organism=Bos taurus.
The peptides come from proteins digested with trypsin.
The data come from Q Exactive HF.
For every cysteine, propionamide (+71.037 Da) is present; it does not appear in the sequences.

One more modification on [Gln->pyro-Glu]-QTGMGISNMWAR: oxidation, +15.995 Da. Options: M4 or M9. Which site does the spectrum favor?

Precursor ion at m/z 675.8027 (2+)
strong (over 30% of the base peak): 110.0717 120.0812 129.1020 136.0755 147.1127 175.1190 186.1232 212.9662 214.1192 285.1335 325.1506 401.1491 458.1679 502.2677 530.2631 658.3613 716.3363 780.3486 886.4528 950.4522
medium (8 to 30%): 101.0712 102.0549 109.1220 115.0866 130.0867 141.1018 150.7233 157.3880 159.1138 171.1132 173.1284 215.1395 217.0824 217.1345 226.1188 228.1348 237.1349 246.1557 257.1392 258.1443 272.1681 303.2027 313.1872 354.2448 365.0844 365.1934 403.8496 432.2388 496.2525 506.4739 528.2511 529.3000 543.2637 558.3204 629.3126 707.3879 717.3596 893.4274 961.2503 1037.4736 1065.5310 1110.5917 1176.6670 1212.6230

Compatible with b4 at 401.1491, b5 at 458.1679 and y6 at 780.3486: M9. Not compatible: M4. It is on M9, making the peptide [Gln->pyro-Glu]-QTGMGISNM[Oxidation]WAR.

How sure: 0.99
Peak annotations: [(175.1190, "y1 +R"), (246.1557, "y2 +A"), (432.2388, "y3 +W"), (780.3486, "y6 +SNM[Oxidation]"), (893.4274, "y7 +I"), (950.4522, "y8 +G"), (401.1491, "b4"), (458.1679, "b5 +G"), (629.3126, "y5-CH4SO"), (886.4528, "y8-CH4SO"), (101.0712, "immonium Q")]